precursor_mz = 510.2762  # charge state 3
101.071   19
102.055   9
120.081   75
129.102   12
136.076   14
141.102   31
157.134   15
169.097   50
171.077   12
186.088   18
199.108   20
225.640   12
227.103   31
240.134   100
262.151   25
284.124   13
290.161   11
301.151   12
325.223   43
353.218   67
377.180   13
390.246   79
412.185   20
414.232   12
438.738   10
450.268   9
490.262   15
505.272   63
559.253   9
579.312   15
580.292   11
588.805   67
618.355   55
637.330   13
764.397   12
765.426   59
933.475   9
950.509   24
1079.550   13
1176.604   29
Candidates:
#1 PAAIPEGQFIDSRK: 99%
Modified residues: none
Calculated monoisotopic mass: 1527.8045 Da
Explained intensity: 86%
Bonds covered: 9 of 13
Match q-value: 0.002
Measured neutral mass: 1527.807 Da
Specificity: one end was not made by the enzyme
Order taken from the database: P1-A2, G7-Q8, S12-K14
Labelled peaks:
101.071   19 [imm(Q)]
102.055   9 [imm(E)]
120.081   75 [imm(F)]
129.102   12 [y1-H2O]
136.076   14 [unassigned]
141.102   31 [a2]
157.134   15 [unassigned]
169.097   50 [b2]
171.077   12 [unassigned]
186.088   18 [internal GQ]
199.108   20 [internal PE-CO]
225.640   12 [unassigned]
227.103   31 [internal PE]
240.134   100 [b3]
262.151   25 [unassigned]
284.124   13 [internal PEG]
290.161   11 [unassigned]
301.151   12 [unassigned]
325.223   43 [a4]
353.218   67 [b4]
377.180   13 [unassigned]
390.246   79 [y3]
412.185   20 [internal PEGQ]
414.232   12 [unassigned]
438.738   10 [unassigned]
450.268   9 [b5]
490.262   15 [unassigned]
505.272   63 [y4]
559.253   9 [internal PEGQF]
579.312   15 [b6]
580.292   11 [y10-NH3++]
588.805   67 [y10++]
618.355   55 [y5]
637.330   13 [unassigned]
764.397   12 [b8]
765.426   59 [y6]
933.475   9 [y8-NH3]
950.509   24 [y8]
1079.550   13 [y9]
1176.604   29 [y10]

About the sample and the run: Sample from Mus musculus. Study of the PWK/PhJ mouse as a model of diet-induced steatohepatitis with cardiac dysfunction. Male and female mice housed at thermoneutral or room temperature were fed chow or Western diet, and liver and heart tissues were profiled by label-free proteomics. Recorded for this sample: strain: PWK/PhJ; material: heart. Cleaved with trypsin. Measured on Orbitrap Exploris 480 (HCD).